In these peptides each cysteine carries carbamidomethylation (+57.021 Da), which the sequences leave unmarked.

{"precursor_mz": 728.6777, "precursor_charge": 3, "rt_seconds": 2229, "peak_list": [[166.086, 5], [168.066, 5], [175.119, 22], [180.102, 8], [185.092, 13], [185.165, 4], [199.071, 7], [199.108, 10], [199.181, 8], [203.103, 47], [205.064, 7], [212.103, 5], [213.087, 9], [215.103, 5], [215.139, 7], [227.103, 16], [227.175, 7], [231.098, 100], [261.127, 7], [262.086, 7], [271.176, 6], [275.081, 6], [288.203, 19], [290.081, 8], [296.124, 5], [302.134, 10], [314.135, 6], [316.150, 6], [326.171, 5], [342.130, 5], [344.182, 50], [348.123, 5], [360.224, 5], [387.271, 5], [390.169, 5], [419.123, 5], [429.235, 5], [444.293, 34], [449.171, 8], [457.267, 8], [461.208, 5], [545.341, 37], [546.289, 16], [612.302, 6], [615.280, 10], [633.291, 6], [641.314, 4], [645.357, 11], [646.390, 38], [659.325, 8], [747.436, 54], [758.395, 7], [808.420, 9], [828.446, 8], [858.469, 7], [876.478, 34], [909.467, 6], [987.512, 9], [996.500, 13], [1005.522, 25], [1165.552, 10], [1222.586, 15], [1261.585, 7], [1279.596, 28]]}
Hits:
* TELLSDVM[+15.9949]GGCEETTTGVIR (99%)
Formula: C88H150N24O36S2
Precursor mass error: +1.2 ppm
Explained intensity: 75%
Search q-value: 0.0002
Taxon: Acetivibrio thermocellus
What each peak is: 231.098 (b2+), 747.436 (y7+), 344.182 (b3+), 203.103 (a2+), 646.390 (y6+), 545.341 (y5+), 876.478 (y8+), 444.293 (y4+), 1279.596 (y12+), 1005.522 (y9+), 175.119 (y1+), 288.203 (y2+), 302.134 (SDV internal), 1165.552 (y10+), 987.512 (y9-H2O+), 213.087 (b2-H2O+), 199.181 (LL-CO internal), 659.325 (b6+), 449.171 (SDVM[+15.9949] internal), 290.081 (CE internal), 457.267 (b4+), 205.064 (M[+15.9949]G internal), 227.175 (LL internal), 1261.585 (y12-H2O+), 858.469 (y8-H2O+), 758.395 (b7+), 262.086 (M[+15.9949]GG internal), 316.150 (LSD internal), 275.081 (GGC internal), 271.176 (y2-NH3+), 215.103 (DV internal), 326.171 (b3-H2O+), 387.271 (y3+), 419.123 (CEE internal), 429.235 (LLSD internal), 641.314 (b6-H2O+)

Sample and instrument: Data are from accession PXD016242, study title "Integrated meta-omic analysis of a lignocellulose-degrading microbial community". Conditions of this sample: organism: SEM1b microbial consortium (Ruminiclostridium thermocellum, Coprothermobacter proteolyticus, Methanothermobacter thermautotrophicus and others); material: cells from culture; medium: spruce cellulose medium; time: 23 h. The sample was digested using trypsin. Spectra were recorded on Q Exactive using HCD fragmentation.